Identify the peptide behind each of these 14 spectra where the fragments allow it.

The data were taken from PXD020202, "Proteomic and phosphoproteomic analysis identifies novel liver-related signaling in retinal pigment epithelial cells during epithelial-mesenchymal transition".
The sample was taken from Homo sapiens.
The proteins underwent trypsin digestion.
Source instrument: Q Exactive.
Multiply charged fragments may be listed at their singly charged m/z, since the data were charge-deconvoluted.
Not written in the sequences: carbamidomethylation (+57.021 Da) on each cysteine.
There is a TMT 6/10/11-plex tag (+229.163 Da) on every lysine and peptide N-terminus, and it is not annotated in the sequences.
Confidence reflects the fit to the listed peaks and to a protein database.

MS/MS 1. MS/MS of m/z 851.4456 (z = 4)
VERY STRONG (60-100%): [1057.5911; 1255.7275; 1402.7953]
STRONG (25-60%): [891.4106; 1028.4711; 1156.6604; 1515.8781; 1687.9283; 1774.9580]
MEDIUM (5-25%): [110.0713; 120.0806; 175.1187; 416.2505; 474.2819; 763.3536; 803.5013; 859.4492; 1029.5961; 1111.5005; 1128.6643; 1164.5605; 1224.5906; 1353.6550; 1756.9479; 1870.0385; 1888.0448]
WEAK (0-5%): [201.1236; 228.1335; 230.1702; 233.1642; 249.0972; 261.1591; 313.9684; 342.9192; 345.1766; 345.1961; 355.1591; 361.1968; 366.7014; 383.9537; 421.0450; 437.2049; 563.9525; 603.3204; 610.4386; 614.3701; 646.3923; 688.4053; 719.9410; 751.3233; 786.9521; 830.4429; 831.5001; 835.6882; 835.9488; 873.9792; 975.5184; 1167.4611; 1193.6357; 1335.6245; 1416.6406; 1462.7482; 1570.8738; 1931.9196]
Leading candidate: DKEPEVVFIGDSLVQLM(+15.99)HQCEIWR (confidence 0.99)
PTMs: oxidation on M17 | Matched intensity: 90% | Bonds covered: 19 of 23 | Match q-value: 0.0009 | From protein: Platelet-activating factor acetylhydrolase IB subunit alpha1 (PAFAH1B3, Q15102) | Position in protein: 36-59 | Species: Homo sapiens
Assigned peaks: 1402.7953 b8; 1255.7275 b7; 1057.5911 b5; 1156.6604 b6; 1687.9283 b11; 1028.4711 y7; 1515.8781 b9; 1774.9580 b12; 891.4106 y6; 1756.9479 b12-18; 1029.5961 a5; 1111.5005 y8-64; 1224.5906 y9-64; 1128.6643 a6; 763.3536 y5; 416.2505 b3^2+; 175.1187 y1; 120.0806 Imm-F; 474.2819 y3; 1870.0385 b13-18; 803.5013 a3; 110.0713 Imm-H; 1888.0448 b13; 361.1968 y2; 1416.6406 y10; 230.1702 tag ion; 228.1335 int VQ; 345.1961 b1; 835.9488 b11-17^2+; 261.1591 int FI; 233.1642 int FI-28; 786.9521 b10^2+; 831.5001 b3; 603.3204 y4; 437.2049 y6-18^2+; 201.1236 int SL

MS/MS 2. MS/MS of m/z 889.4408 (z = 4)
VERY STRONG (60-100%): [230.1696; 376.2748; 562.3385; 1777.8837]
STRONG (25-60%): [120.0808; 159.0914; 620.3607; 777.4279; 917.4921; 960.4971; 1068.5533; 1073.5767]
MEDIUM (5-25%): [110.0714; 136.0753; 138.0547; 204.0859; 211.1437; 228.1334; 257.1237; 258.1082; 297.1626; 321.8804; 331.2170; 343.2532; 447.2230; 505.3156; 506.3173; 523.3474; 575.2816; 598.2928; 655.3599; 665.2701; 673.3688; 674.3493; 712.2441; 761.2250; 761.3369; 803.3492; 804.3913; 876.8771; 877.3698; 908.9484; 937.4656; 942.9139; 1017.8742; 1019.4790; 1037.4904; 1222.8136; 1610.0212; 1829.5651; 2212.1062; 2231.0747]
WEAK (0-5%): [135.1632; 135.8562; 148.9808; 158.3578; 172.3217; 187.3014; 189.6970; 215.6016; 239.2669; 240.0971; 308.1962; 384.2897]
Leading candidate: LYNPENIYLSEHGGGAGNNWASGFSQGEK (confidence 0.90)
PTMs: only the fixed ones | Matched intensity: 57% | Bonds covered: 12 of 28 | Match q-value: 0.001
Assigned peaks: 562.3385 y3; 376.2748 y1; 230.1696 tag ion; 620.3607 b3; 159.0914 Imm-W; 777.4279 y5; 120.0808 Imm-F; 1068.5533 y8; 1073.5767 b7; 960.4971 b6; 136.0753 Imm-Y; 110.0714 Imm-H; 506.3173 b2; 673.3688 y4-17; 505.3156 y2; 937.4656 b15^2+; 228.1334 int NI; 908.9484 b14^2+; 343.2532 b1

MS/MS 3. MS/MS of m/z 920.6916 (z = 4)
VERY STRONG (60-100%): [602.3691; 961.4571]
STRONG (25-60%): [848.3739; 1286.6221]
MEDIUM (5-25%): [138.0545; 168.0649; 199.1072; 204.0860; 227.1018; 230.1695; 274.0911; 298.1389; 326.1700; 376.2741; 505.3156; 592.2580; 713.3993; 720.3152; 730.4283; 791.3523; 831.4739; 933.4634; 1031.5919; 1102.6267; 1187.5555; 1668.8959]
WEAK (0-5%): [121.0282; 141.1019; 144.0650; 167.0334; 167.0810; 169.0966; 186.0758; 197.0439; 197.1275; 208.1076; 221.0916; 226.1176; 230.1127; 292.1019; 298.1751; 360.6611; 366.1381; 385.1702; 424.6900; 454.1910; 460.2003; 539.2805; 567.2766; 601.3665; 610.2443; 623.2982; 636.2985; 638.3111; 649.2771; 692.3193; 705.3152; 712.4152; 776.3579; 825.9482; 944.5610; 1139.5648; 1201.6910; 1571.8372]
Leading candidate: SCDGAAGLPEVPAESSSS(+79.97)PPGSEVASLTQPEK (confidence 0.50); or SCDGAAGLPEVPAESS(+79.97)SSPPGSEVASLTQPEK (confidence 0.15); or SCDGAAGLPEVPAES(+79.97)SSSPPGSEVASLTQPEK (confidence 0.15); or SCDGAAGLPEVPAESSS(+79.97)SPPGSEVASLTQPEK (confidence 0.15)
The doubt is over which residue is modified.
From protein: KN motif and ankyrin repeat domain-containing protein 2 (KANK2, Q63ZY3) | Position in protein: 411-442 | Species: Homo sapiens
Assigned peaks for the leading candidate: 602.3691 y3; 961.4571 b8; 848.3739 b7; 1286.6221 b11; 1187.5555 b10; 1668.8959 y14; 376.2741 y1; 227.1018 int PE; 933.4634 a8; 831.4739 y5; 791.3523 b6; 720.3152 b5; 230.1695 tag ion; 592.2580 b3; 1102.6267 y8; 713.3993 y4-17; 326.1700 int PEV; 730.4283 y4; 1031.5919 y7; 199.1072 int PE-28; 505.3156 y2; 298.1389 int PAE; 169.0966 int PA; 649.2771 b4; 944.5610 y6; 567.2766 int PPGSEV; 1201.6910 y9; 385.1702 int PAES; 692.3193 a5; 825.9482 y14-18^2+; 1571.8372 y13; 197.1275 int VP; 712.4152 y4-18; 230.1127 int TQ; 623.2982 int PEVPAE; 226.1176 int QP; 141.1019 int PA-28

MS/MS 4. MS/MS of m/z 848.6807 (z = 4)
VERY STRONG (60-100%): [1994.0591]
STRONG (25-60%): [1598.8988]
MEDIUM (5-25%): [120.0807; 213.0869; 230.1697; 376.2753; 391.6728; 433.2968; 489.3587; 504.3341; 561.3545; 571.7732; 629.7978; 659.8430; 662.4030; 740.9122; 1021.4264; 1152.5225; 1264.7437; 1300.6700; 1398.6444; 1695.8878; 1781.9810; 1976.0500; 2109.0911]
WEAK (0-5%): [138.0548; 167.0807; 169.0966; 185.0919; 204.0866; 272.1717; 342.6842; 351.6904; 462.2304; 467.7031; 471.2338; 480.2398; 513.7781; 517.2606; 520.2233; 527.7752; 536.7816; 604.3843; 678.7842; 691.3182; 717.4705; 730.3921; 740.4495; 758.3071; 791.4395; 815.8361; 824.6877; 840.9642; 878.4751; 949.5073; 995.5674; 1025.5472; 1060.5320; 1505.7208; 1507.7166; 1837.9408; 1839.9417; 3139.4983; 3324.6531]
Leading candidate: RGS(+79.97)GDTSSLIDPDTSLSELRDIYDLK (confidence 0.90)
PTMs: phosphorylation on S3 | Matched intensity: 58% | Bonds covered: 11 of 25 | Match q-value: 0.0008 | From protein: Leucine-rich repeat flightless-interacting protein 2 (LRRFIP2, Q9Y608) | Position in protein: 326-351 | Species: Homo sapiens
Assigned peaks: 1994.0591 y15; 1781.9810 y13; 1300.6700 b11-98; 489.3587 y2; 376.2753 y1; 1152.5225 b9-18; 2109.0911 y16; 1398.6444 b11; 1976.0500 y15-18; 230.1697 tag ion; 391.6728 b5^2+; 1264.7437 y8; 213.0869 int DP; 740.9122 y10^2+; 520.2233 b8-18^2+; 480.2398 b8-98^2+; 342.6842 b5-98^2+; 536.7816 b9-98^2+; 604.3843 y3; 995.5674 y6; 840.9642 y12^2+; 185.0919 int DP-28; 691.3182 b11-17^2+

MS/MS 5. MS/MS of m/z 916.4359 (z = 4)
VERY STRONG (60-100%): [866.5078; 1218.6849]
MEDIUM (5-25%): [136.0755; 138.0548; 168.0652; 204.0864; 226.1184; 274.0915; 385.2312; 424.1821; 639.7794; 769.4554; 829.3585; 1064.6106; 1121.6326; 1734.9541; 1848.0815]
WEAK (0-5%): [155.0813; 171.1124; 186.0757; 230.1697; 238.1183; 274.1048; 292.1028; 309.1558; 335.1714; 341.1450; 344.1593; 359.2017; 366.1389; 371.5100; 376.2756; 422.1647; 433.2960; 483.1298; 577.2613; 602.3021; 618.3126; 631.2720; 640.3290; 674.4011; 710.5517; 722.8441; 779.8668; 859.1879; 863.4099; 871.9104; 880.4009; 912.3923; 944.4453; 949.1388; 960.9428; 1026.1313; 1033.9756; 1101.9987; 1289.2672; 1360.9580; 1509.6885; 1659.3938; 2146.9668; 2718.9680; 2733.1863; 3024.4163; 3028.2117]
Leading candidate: T(+79.97)SSDSALHTSVM(+15.99)NPSPQDTYPGPTPPSILPSR (confidence 0.20); or TSSDS(+79.97)ALHTSVM(+15.99)NPSPQDTYPGPTPPSILPSR (confidence 0.15); or TS(+79.97)SDSALHTSVM(+15.99)NPSPQDTYPGPTPPSILPSR (confidence 0.15); or TSS(+79.97)DSALHTSVM(+15.99)NPSPQDTYPGPTPPSILPSR (confidence 0.15)
The doubt is over which residue is modified.
Assigned peaks for the leading candidate: 1218.6849 y12; 866.5078 y8; 769.4554 y7; 1121.6326 y11; 136.0755 Imm-Y; 385.2312 y7^2+; 639.7794 b10-18^2+; 1064.6106 y10; 226.1184 int PQ; 341.1450 int PQD; 359.2017 y3; 230.1697 tag ion; 602.3021 b4-98; 871.9104 b15-98^2+; 155.0813 int PG; 912.3923 b15-17^2+; 722.8441 b12-98^2+; 779.8668 b13-98^2+; 274.1048 int DSA

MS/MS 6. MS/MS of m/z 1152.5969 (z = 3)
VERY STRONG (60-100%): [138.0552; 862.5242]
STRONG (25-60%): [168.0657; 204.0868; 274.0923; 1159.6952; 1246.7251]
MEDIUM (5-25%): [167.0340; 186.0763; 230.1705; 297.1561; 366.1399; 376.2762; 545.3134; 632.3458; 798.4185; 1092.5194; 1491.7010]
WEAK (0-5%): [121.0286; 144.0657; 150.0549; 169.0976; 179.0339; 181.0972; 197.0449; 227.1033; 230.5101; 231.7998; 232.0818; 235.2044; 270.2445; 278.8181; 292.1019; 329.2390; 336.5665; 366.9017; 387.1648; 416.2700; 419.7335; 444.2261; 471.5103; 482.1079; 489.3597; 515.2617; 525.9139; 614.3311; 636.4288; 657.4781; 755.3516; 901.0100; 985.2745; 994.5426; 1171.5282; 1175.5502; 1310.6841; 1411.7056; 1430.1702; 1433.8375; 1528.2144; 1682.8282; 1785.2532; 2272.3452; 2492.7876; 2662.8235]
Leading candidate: VSESPS(+79.97)PVTTNTPAQFASVSPTVPEFLK (confidence 0.98)
PTMs: phosphorylation on S6 | Matched intensity: 52% | Bonds covered: 11 of 27 | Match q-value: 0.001 | From protein: Myocardin-related transcription factor B (MRTFB, Q9ULH7) | Position in protein: 206-233 | Species: Homo sapiens
Assigned peaks: 862.5242 y5; 1159.6952 y8; 1246.7251 y9; 798.4185 b6-98; 632.3458 b4; 376.2762 y1; 297.1561 int PAQ; 545.3134 b3; 1092.5194 b8; 230.1705 tag ion; 1491.7010 b12-18; 636.4288 y3; 994.5426 b8-98; 614.3311 b4-18; 489.3597 y2; 416.2700 b2; 227.1033 int PE; 329.2390 b1; 169.0976 int PA; 515.2617 int PAQFA; 1310.6841 b11-98; 1175.5502 b9-18; 444.2261 int PAQF

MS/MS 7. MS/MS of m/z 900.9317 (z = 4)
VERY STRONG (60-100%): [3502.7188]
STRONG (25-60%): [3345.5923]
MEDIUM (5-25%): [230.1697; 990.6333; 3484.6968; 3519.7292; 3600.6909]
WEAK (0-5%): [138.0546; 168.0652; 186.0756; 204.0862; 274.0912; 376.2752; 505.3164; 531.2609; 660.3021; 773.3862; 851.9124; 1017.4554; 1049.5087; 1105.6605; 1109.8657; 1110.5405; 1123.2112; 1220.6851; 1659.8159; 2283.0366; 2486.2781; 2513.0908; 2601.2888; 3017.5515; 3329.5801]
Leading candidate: EGDELEDNGKNFYES(+79.97)DDDQKEK (confidence 0.95); or EGDELEDNGKNFY(+79.97)ESDDDQKEK (confidence 0.05)
The doubt is over which residue is modified.
PTMs: phosphorylation on S15 | Matched intensity: 26% | Bonds covered: 10 of 21 | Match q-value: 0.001 | From protein: AP-3 complex subunit beta-1 (AP3B1, O00203) | Position in protein: 262-283 | Species: Homo sapiens
Assigned peaks for the leading candidate: 3600.6909 prec; 990.6333 y4; 230.1697 tag ion; 2486.2781 y15-98; 1105.6605 y5; 2513.0908 b18-98; 1220.6851 y6; 531.2609 b3; 376.2752 y1; 1017.4554 b7; 2601.2888 y16-98; 1659.8159 b11; 773.3862 b5; 660.3021 b4; 505.3164 y2; 2283.0366 b16-98

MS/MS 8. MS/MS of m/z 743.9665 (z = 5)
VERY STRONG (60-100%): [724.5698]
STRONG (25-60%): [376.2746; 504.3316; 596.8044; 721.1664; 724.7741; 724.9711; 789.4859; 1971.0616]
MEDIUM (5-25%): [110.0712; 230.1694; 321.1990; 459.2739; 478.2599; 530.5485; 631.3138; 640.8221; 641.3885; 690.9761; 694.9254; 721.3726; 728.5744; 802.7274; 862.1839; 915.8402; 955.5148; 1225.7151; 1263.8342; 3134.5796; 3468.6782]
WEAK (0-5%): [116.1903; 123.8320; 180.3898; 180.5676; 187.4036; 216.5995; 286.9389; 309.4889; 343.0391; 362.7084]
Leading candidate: KSDGACDS(+79.97)PSSDKENSSQIAQDHQK (confidence 0.85)
PTMs: phosphorylation on S8 | Matched intensity: 42% | Bonds covered: 8 of 24 | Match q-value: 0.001 | From protein: Tyrosine-protein kinase BAZ1B (BAZ1B, Q9UIG0) | Position in protein: 151-175 | Species: Homo sapiens
Assigned peaks: 789.4859 b3; 596.8044 b7^2+; 376.2746 y1; 1971.0616 y13; 504.3316 y2; 631.3138 b8-98^2+; 641.3885 y3; 230.1694 tag ion; 321.1990 y3^2+; 478.2599 y6^2+; 110.0712 Imm-H; 955.5148 y6; 459.2739 b5^2+

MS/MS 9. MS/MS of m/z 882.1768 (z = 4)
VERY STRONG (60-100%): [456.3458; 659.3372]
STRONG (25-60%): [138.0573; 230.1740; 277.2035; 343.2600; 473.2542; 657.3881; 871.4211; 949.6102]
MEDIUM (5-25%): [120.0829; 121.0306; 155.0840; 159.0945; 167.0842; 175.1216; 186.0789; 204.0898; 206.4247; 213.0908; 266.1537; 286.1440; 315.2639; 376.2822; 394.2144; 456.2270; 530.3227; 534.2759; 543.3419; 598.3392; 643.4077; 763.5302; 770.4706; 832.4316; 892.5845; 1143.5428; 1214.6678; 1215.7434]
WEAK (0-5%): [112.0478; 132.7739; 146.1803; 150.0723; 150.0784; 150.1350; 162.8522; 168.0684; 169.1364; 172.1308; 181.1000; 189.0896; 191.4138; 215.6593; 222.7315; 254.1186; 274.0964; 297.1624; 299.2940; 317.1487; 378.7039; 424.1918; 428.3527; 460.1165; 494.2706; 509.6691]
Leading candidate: ILPPLEGPPAQAS(+79.97)PSSTMLGEGSQPDWPGGSR (confidence 0.55); or ILPPLEGPPAQASPSS(+79.97)TMLGEGSQPDWPGGSR (confidence 0.10); or ILPPLEGPPAQASPS(+79.97)STMLGEGSQPDWPGGSR (confidence 0.10); or ILPPLEGPPAQASPSST(+79.97)MLGEGSQPDWPGGSR (confidence 0.10)
The doubt is over which residue is modified.
From protein: E3 ubiquitin-protein ligase Jade-2 (JADE2, Q9NQC1) | Position in protein: 105-136 | Species: Homo sapiens
Assigned peaks for the leading candidate: 659.3372 y6; 456.3458 b2; 473.2542 y5; 871.4211 y8; 230.1740 tag ion; 343.2600 b1; 949.6102 b7; 315.2639 a1; 159.0945 Imm-W; 1143.5428 y11; 155.0840 int GP; 394.2144 int PPAQ; 892.5845 b6; 175.1216 y1; 213.0908 int PD; 266.1537 int PPA; 456.2270 y5-17; 494.2706 int PPLEG; 428.3527 a2; 297.1624 int PAQ; 189.0896 int ST

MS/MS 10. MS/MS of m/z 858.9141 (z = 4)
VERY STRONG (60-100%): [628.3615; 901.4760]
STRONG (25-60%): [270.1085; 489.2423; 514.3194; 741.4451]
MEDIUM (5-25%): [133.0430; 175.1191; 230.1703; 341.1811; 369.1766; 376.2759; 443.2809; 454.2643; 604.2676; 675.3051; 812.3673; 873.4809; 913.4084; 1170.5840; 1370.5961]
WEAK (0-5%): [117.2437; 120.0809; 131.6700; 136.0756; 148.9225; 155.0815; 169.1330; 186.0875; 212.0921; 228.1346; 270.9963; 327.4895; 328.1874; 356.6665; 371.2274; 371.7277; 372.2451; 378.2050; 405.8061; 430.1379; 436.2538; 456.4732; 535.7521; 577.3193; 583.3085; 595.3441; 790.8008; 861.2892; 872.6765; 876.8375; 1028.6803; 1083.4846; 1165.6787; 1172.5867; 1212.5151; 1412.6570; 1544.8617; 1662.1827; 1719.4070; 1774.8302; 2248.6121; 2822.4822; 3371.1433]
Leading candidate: AAAANLCPGDVILAIDGFGTESM(+15.99)THADAQDR (confidence 0.90)
PTMs: oxidation on M23 | Matched intensity: 78% | Bonds covered: 13 of 30 | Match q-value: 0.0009 | From protein: PDZ and LIM domain protein 3 (PDLIM3, Q53GG5) | Position in protein: 38-68 | Species: Homo sapiens
Assigned peaks: 628.3615 b5; 901.4760 b7; 270.1085 int PGD; 741.4451 b6; 514.3194 b4; 489.2423 y4; 369.1766 int PGDV; 443.2809 b3; 133.0430 Imm-C(cam); 873.4809 a7; 812.3673 y7; 675.3051 y6; 175.1191 y1; 604.2676 y5; 1170.5840 b10; 913.4084 y8; 1370.5961 y13-64; 230.1703 tag ion; 430.1379 int CPGD; 1083.4846 y10-64; 372.2451 b2; 595.3441 int PGDVIL; 328.1874 int DVI; 186.0875 int AN; 155.0815 int PG; 228.1346 int NL; 120.0809 Imm-F

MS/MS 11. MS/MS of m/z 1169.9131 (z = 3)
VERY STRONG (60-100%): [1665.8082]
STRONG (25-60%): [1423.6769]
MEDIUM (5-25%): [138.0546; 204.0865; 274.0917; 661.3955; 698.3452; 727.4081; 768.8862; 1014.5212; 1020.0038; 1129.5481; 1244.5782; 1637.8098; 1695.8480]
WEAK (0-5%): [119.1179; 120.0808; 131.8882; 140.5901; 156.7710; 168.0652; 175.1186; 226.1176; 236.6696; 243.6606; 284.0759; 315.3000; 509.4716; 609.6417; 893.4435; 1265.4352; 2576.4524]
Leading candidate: QFRPPMGGYCIEFPAGLIDDGETPEAAALR (confidence 0.90)
PTMs: only the fixed ones | Matched intensity: 71% | Bonds covered: 10 of 29 | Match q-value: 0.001 | From protein: ADP-sugar pyrophosphatase (NUDT5, Q9UKK9) | Position in protein: 82-111 | Species: Homo sapiens
Assigned peaks: 1665.8082 b12; 1423.6769 b10; 1014.5212 y10; 1637.8098 a12; 1244.5782 y12; 1695.8480 y17; 768.8862 b11^2+; 661.3955 b3; 1129.5481 y11; 727.4081 y7; 175.1186 y1; 120.0808 Imm-F; 226.1176 int PAG

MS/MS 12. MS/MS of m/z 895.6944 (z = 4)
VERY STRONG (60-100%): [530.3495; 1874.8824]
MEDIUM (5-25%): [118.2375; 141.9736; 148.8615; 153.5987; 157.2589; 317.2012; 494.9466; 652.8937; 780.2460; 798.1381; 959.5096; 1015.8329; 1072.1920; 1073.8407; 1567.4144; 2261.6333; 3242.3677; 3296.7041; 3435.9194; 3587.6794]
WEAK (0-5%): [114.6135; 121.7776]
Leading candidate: SPSPSSPAAVNHHSSSDISPVSNESTSSSPGK (confidence 0.60)
Assigned peaks: 530.3495 y3; 1874.8824 b17; 317.2012 b1

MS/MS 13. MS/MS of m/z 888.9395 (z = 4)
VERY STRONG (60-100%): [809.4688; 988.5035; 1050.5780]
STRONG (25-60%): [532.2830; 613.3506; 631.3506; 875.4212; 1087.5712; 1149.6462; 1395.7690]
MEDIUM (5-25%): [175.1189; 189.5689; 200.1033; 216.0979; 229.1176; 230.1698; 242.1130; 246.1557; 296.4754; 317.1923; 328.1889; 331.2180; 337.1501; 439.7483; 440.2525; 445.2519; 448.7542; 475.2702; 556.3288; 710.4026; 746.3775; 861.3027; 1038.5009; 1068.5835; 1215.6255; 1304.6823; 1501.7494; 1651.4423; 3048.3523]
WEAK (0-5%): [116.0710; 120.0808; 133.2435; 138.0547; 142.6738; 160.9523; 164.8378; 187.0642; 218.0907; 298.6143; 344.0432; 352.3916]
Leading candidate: TPQGPVSATVEVSS(+79.97)PTGFAQSQVLEDVSQAAR (confidence 0.70); or TPQGPVSATVEVSSPT(+79.97)GFAQSQVLEDVSQAAR (confidence 0.15); or TPQGPVSATVEVS(+79.97)SPTGFAQSQVLEDVSQAAR (confidence 0.10)
The doubt is over which residue is modified.
From protein: Synemin (SYNM, O15061) | Position in protein: 1094-1125 | Species: Homo sapiens
Assigned peaks for the leading candidate: 988.5035 y9; 809.4688 b6; 1050.5780 b9-18; 613.3506 b4; 631.3506 y6; 1395.7690 b12; 1087.5712 y10; 875.4212 y8; 1149.6462 b10-18; 532.2830 y5; 175.1189 y1; 556.3288 b3; 1068.5835 b9; 746.3775 y7; 1501.7494 y14; 1215.6255 y11; 710.4026 b5; 216.0979 int QS; 331.2180 b1; 229.1176 int VE; 317.1923 y3; 200.1033 int AQ; 328.1889 int VEV; 230.1698 tag ion; 445.2519 y4; 246.1557 y2; 120.0808 Imm-F

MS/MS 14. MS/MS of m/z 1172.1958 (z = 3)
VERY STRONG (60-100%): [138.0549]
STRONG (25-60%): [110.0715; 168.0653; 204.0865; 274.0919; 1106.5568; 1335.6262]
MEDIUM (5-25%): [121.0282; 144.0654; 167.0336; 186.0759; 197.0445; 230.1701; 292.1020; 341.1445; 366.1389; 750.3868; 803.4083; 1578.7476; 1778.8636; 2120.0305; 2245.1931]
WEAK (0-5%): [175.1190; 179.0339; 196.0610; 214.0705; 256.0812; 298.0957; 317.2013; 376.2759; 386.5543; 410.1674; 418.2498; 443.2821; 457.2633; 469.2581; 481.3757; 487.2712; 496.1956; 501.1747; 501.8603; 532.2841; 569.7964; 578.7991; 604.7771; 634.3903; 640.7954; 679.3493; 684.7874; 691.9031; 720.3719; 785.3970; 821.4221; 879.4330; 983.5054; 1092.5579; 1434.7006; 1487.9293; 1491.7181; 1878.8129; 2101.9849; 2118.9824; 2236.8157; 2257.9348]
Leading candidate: STSAGSTPT(+79.97)HCPQDSLSGVGGDVQEAFAQGTR (confidence 0.85); or STSAGST(+79.97)PTHCPQDSLSGVGGDVQEAFAQGTR (confidence 0.15)
The doubt is over which residue is modified.
PTMs: phosphorylation on T9 | Matched intensity: 35% | Bonds covered: 16 of 31 | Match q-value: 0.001 | From protein: Dystrobrevin beta (DTNB, O60941) | Position in protein: 550-581 | Species: Homo sapiens
Assigned peaks for the leading candidate: 1335.6262 y13; 1106.5568 y10; 110.0715 Imm-H; 1578.7476 y16; 1778.8636 y18; 803.4083 b7-18; 230.1701 tag ion; 750.3868 y7; 341.1445 int PQD; 487.2712 b3-18; 679.3493 y6; 1491.7181 y15; 821.4221 b7; 175.1190 y1; 532.2841 y5; 2101.9849 y21-17; 317.2013 b1; 1434.7006 y14; 2118.9824 y21; 879.4330 y8; 418.2498 b2; 720.3719 b6; 501.1747 int CPQD